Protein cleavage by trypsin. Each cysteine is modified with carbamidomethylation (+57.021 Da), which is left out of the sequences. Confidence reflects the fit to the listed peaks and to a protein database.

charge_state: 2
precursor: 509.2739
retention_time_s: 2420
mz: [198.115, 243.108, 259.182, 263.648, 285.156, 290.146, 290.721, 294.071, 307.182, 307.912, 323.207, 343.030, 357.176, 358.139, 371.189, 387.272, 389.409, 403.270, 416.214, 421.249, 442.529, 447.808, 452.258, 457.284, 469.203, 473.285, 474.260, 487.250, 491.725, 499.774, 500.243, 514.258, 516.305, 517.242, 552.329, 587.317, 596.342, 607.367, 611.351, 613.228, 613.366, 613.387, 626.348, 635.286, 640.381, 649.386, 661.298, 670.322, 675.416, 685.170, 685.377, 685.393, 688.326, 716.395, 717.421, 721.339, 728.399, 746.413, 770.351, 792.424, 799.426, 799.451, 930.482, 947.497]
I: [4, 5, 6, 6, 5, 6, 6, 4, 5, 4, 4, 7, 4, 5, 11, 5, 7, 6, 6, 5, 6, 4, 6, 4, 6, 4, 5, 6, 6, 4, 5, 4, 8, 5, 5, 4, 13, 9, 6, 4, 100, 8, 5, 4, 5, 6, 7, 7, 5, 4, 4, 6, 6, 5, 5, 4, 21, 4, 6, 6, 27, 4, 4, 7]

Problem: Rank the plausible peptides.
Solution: AFADPEVLR
Match confidence: 0.99

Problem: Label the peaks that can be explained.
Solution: 290.146: b3, 307.182: y5++, 387.272: y3, 516.305: y4, 596.342: y5-NH3, 613.366: y5, 728.399: y6, 799.426: y7